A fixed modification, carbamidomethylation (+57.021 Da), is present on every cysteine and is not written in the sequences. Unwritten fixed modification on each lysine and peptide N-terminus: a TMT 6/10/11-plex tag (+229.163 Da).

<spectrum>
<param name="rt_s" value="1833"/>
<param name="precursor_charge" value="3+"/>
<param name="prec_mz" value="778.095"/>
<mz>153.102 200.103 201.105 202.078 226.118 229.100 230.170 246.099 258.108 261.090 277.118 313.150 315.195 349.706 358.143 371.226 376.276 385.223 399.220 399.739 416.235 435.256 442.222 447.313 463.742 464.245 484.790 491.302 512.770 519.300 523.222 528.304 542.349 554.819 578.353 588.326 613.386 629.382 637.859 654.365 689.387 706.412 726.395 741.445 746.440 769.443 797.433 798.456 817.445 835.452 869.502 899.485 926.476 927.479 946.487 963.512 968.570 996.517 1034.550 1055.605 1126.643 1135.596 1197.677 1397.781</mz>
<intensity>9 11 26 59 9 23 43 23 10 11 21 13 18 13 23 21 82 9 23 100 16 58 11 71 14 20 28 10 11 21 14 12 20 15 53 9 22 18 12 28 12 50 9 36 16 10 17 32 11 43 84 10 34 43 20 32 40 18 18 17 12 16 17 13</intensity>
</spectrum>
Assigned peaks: 200.103: int(AQ) | 230.170: intact tag | 258.108: int(QE) | 376.276: y1 | 447.313: y2 | 542.349: b3 | 578.353: y3 | 613.386: b4 | 689.387: y4-NH3 | 706.412: y4 | 741.445: b5 | 817.445: y5-H2O | 835.452: y5 | 869.502: b7 | 946.487: y6-NH3 | 963.512: y6 | 968.570: b8 | 1034.550: y7 | 1055.605: b9 | 1126.643: b10 | 1135.596: y8 | 1197.677: b11
Peptide: IAQAQGAVSAATAQEQMAK
Assignment confidence: confident
Modifications: only the fixed ones; Backbone bonds with an ion: 15 of 18; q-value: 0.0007; Protein match: Biotin/lipoyl-binding protein (EU348_02920, A0A411DIS1); Residues the ladder does not order: I1-Q3, G6-A7

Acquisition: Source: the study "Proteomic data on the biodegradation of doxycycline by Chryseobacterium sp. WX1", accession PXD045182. Sampled organism(s): Chryseobacterium sp. P567. Experimental condition: strain: WX1; material: cells; time: 24 h; medium: doxycycline degradation medium. Digested with trypsin. Data were collected with HCD fragmentation on Orbitrap Exploris 480.